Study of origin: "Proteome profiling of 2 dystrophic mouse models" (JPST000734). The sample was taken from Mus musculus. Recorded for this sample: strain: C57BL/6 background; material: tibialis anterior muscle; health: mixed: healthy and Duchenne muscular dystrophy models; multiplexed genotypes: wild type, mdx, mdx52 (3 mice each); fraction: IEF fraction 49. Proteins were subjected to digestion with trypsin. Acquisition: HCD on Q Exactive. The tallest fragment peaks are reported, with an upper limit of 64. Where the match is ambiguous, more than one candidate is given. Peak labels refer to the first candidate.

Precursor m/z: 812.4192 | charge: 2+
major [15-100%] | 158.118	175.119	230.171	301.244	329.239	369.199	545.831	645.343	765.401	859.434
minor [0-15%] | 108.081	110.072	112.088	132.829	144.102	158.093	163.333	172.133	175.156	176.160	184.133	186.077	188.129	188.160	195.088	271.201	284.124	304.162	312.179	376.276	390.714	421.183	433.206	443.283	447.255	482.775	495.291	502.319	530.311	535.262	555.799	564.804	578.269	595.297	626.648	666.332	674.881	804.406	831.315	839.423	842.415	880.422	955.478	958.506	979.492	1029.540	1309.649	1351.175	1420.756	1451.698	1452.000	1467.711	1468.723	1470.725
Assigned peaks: 110.07 = H immonium, 112.09 = R-NH3 immonium, 158.09 = y1-NH3, 175.12 = y1, 195.09 = int GH, 230.17 = tag ion, 284.12 = int PEG, 301.24 = a1, 312.18 = y2, 329.24 = b1, 369.20 = y3, 421.18 = int PEGH, 443.28 = b2, 502.32 = a3, 530.31 = b3, 578.27 = y5-NH3, 595.30 = y5, 645.34 = b4, 666.33 = y6, 765.40 = y7, 842.42 = b6-NH3, 859.43 = b6, 880.42 = y8, 958.51 = b7, 979.49 = y9, 1029.54 = b8
Likeliest peptide: [+229.1629]-VNSDVDVAPEGHR [99%]
Chemical formula: C65[13C]4H111N20[15N]O24
Calculated monoisotopic mass: 1622.8215 Da
Precursor error: +1.4 ppm
Protein: Multimerin-2 (Mmrn2, A6H6E2)
Protein's organism: Mus musculus
Residues whose order the peaks leave open: P9-E10